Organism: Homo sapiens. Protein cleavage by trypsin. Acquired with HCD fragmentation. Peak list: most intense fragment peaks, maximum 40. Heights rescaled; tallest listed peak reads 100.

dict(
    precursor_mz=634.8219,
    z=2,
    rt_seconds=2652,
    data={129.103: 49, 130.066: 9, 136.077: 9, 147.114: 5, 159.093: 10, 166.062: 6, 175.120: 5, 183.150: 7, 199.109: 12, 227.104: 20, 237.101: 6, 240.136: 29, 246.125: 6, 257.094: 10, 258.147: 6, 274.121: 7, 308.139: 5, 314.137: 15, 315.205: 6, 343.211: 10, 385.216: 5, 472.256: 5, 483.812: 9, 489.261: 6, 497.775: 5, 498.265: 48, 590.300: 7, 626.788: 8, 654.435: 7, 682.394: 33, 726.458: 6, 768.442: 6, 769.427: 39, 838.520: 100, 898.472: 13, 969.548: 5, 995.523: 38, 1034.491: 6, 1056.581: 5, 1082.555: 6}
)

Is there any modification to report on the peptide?
Yes; deamidation on Q8.

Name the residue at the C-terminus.
That is arginine (R).

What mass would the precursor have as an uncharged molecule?
Result 1267.629 Da; calc: (m/z − 1.00728) × 2.

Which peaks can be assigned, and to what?
159.093 immonium W; 175.120 y1; 246.125 a2; 274.121 b2; 314.137 internal-SPE; 343.211 y3; 385.216 y7++; 472.256 y4; 489.261 y9-H2O++; 498.265 y9++; 682.394 y6; 769.427 y7; 898.472 y8; 995.523 y9; 1082.555 y10

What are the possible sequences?
WSPESPLQ[Deamidated]APR (99%)

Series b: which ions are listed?
b2.

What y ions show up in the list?
y1, y3, y4, y6, y7, y8, y9 and y10.